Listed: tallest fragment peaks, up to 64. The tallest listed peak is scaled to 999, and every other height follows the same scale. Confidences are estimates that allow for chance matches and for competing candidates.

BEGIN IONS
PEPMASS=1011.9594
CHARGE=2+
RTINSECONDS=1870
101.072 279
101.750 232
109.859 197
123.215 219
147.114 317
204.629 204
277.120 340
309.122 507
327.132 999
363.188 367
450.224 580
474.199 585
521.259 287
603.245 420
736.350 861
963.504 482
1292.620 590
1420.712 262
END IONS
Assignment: [Gln->pyro-Glu]-QSQFEQSNQNLSQASSEK [99%]
PTMs: cyclisation to pyroglutamate on the N-terminus
Elemental formula: C82H127N25O35
Mass error: +5.7 ppm
Backbone bonds with an ion: 9 of 17
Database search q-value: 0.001
Protein's organism: Saccharomyces cerevisiae
Observed mass: 2021.904 Da
Residues whose order the peaks leave open: Q1-Q3, S7-L11, S12-Q13, S16-E17
What each peak is:
147.114: y1
363.188: y3
450.224: y4
521.259: y5
736.350: y7
1292.620: y12
327.132: b3
474.199: b4
603.245: b5
309.122: b3-18
277.120: int(FE)
101.072: immonium Q

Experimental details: This one is from Saccharomyces cerevisiae. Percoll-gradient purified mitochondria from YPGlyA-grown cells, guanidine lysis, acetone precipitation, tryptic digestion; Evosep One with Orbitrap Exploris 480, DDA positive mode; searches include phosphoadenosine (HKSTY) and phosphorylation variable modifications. Recorded for this sample: material: mitochondria; genotype: wild type; method: Orbitrap Exploris 480, DDA positive mode. Cleaved with trypsin. The technique used to fragment the peptides was HCD.